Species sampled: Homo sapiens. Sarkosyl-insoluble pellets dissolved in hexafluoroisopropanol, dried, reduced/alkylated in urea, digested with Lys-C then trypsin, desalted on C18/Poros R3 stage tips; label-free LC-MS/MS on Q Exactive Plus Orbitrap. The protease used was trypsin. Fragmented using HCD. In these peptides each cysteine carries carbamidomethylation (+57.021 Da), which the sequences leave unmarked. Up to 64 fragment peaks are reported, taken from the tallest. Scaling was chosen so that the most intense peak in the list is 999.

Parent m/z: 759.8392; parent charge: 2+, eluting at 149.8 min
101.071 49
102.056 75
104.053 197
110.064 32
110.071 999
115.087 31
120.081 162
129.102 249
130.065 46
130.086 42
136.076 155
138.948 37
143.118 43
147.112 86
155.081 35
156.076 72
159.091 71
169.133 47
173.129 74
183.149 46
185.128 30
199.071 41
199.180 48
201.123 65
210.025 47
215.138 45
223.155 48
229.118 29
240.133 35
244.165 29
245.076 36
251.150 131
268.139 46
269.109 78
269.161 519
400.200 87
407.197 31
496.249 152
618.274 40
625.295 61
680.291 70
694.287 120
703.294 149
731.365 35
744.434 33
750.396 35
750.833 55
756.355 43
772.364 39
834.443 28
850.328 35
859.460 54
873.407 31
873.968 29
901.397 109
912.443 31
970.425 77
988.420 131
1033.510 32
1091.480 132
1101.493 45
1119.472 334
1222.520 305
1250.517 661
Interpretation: (pyro)-QRIDEFESMMHL 99%
Calculated monoisotopic mass: 1517.6643 Da
Precursor error: -0.3 ppm
Explained intensity: 69%
Bonds covered: 9 of 11
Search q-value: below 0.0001
Source protein: Ermin (ERMN, Q8TAM6)
Residues: 273-284
Organism: Homo sapiens
Identified fragments: 101.071 Q immonium, 102.056 E immonium, 104.053 M immonium, 110.071 H immonium, 120.081 F immonium, 201.123 internal ID-CO, 229.118 internal ID, 245.076 internal DE, 251.150 y2-H2O, 268.139 b2, 269.161 y2, 400.200 y3, 496.249 b4, 618.274 y5, 625.295 b5, 694.287 b11++, 750.833 precursor-H2O++, 772.364 b6, 873.407 a7, 901.397 b7, 970.425 b8-H2O, 988.420 b8, 1091.480 a9, 1119.472 b9, 1222.520 a10, 1250.517 b10